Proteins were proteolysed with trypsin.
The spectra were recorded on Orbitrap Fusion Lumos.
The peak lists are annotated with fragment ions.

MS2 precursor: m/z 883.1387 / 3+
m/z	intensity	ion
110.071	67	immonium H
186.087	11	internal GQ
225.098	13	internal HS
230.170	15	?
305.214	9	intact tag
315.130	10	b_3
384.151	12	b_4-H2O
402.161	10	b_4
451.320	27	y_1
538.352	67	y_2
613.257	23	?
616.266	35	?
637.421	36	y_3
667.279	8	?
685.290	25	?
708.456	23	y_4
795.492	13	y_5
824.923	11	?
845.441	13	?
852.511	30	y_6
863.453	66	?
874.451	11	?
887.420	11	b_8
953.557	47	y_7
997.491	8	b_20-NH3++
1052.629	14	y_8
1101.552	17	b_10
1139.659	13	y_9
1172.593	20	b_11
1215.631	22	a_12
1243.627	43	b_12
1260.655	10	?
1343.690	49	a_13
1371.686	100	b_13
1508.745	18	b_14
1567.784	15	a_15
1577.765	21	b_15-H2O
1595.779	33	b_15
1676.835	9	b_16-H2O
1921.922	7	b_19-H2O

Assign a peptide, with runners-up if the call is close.
[Acetyl]-SGQSLTDRITAAQHSVTGSAVSK[TMTpro] - near certain

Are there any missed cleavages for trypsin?
Total missed: 1 (after R8).